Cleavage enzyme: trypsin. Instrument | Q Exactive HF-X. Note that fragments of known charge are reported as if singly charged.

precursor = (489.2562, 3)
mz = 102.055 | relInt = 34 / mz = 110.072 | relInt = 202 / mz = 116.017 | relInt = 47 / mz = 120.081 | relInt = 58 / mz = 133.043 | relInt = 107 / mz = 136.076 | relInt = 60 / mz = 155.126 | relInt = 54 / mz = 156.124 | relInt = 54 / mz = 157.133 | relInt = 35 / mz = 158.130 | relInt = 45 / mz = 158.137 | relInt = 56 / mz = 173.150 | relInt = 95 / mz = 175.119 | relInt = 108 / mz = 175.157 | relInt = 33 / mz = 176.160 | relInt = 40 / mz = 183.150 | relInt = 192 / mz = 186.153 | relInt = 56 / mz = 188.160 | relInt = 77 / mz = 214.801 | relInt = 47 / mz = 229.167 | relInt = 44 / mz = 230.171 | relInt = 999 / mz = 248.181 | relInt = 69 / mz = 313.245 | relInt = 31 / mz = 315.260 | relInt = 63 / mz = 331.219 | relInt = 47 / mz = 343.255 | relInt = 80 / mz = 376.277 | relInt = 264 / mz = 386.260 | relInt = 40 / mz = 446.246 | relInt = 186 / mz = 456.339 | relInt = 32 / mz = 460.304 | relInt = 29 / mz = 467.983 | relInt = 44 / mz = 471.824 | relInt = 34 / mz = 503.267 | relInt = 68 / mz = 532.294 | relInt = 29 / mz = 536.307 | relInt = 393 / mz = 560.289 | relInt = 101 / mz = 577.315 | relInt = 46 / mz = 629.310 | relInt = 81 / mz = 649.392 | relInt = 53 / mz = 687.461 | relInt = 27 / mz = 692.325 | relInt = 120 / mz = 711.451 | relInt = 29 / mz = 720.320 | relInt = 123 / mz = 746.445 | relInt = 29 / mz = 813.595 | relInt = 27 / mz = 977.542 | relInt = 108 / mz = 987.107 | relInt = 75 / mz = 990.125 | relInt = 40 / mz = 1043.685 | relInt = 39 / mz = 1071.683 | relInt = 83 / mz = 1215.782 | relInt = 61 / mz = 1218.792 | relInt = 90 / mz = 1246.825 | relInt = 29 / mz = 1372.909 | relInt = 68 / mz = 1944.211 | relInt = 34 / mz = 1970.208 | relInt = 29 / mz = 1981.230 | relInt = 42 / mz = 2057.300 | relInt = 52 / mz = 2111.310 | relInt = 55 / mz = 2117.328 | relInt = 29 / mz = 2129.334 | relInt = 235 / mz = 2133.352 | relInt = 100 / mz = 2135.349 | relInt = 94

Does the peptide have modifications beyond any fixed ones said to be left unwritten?
Yes. The peptide carries the following: a TMT 6/10/11-plex tag on the N-terminus, deamidation on N2, carbamidomethylation on C5, carbamidomethylation on C8 and a TMT 6/10/11-plex tag on K9.

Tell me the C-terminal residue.
Lysine (K)

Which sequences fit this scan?
- [+229.1629]-TN[+0.9840]GGC[+57.0215]PIC[+57.0215]K[+229.1629] | 0.99

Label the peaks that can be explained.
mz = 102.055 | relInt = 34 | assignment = unassigned / mz = 110.072 | relInt = 202 | assignment = unassigned / mz = 116.017 | relInt = 47 | assignment = unassigned / mz = 120.081 | relInt = 58 | assignment = unassigned / mz = 133.043 | relInt = 107 | assignment = imm C(cam) / mz = 136.076 | relInt = 60 | assignment = unassigned / mz = 155.126 | relInt = 54 | assignment = unassigned / mz = 156.124 | relInt = 54 | assignment = unassigned / mz = 157.133 | relInt = 35 | assignment = unassigned / mz = 158.130 | relInt = 45 | assignment = unassigned / mz = 158.137 | relInt = 56 | assignment = unassigned / mz = 173.150 | relInt = 95 | assignment = unassigned / mz = 175.119 | relInt = 108 | assignment = unassigned / mz = 175.157 | relInt = 33 | assignment = unassigned / mz = 176.160 | relInt = 40 | assignment = unassigned / mz = 183.150 | relInt = 192 | assignment = unassigned / mz = 186.153 | relInt = 56 | assignment = unassigned / mz = 188.160 | relInt = 77 | assignment = unassigned / mz = 214.801 | relInt = 47 | assignment = unassigned / mz = 229.167 | relInt = 44 | assignment = unassigned / mz = 230.171 | relInt = 999 | assignment = cleaved tag / mz = 248.181 | relInt = 69 | assignment = unassigned / mz = 313.245 | relInt = 31 | assignment = unassigned / mz = 315.260 | relInt = 63 | assignment = unassigned / mz = 331.219 | relInt = 47 | assignment = b1 / mz = 343.255 | relInt = 80 | assignment = unassigned / mz = 376.277 | relInt = 264 | assignment = y1 / mz = 386.260 | relInt = 40 | assignment = unassigned / mz = 446.246 | relInt = 186 | assignment = b2 / mz = 456.339 | relInt = 32 | assignment = unassigned / mz = 460.304 | relInt = 29 | assignment = unassigned / mz = 467.983 | relInt = 44 | assignment = unassigned / mz = 471.824 | relInt = 34 | assignment = unassigned / mz = 503.267 | relInt = 68 | assignment = b3 / mz = 532.294 | relInt = 29 | assignment = a4 / mz = 536.307 | relInt = 393 | assignment = y2 / mz = 560.289 | relInt = 101 | assignment = b4 / mz = 577.315 | relInt = 46 | assignment = unassigned / mz = 629.310 | relInt = 81 | assignment = unassigned / mz = 649.392 | relInt = 53 | assignment = y3 / mz = 687.461 | relInt = 27 | assignment = unassigned / mz = 692.325 | relInt = 120 | assignment = a5 / mz = 711.451 | relInt = 29 | assignment = unassigned / mz = 720.320 | relInt = 123 | assignment = b5 / mz = 746.445 | relInt = 29 | assignment = y4 / mz = 813.595 | relInt = 27 | assignment = unassigned / mz = 977.542 | relInt = 108 | assignment = unassigned / mz = 987.107 | relInt = 75 | assignment = unassigned / mz = 990.125 | relInt = 40 | assignment = unassigned / mz = 1043.685 | relInt = 39 | assignment = unassigned / mz = 1071.683 | relInt = 83 | assignment = unassigned / mz = 1215.782 | relInt = 61 | assignment = unassigned / mz = 1218.792 | relInt = 90 | assignment = unassigned / mz = 1246.825 | relInt = 29 | assignment = unassigned / mz = 1372.909 | relInt = 68 | assignment = unassigned / mz = 1944.211 | relInt = 34 | assignment = unassigned / mz = 1970.208 | relInt = 29 | assignment = unassigned / mz = 1981.230 | relInt = 42 | assignment = unassigned / mz = 2057.300 | relInt = 52 | assignment = unassigned / mz = 2111.310 | relInt = 55 | assignment = unassigned / mz = 2117.328 | relInt = 29 | assignment = unassigned / mz = 2129.334 | relInt = 235 | assignment = unassigned / mz = 2133.352 | relInt = 100 | assignment = unassigned / mz = 2135.349 | relInt = 94 | assignment = unassigned

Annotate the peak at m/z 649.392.
mz=649.392; ion=y3; description=the last 3 residues (ICK), charge 1+

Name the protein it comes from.
Histone acetyltransferase p300 (EP300, Q09472), residues 1775 to 1783.

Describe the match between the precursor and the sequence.
Calc. m/z 489.2563, error -0.2 ppm.

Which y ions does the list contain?
y1, y2, y3 and y4.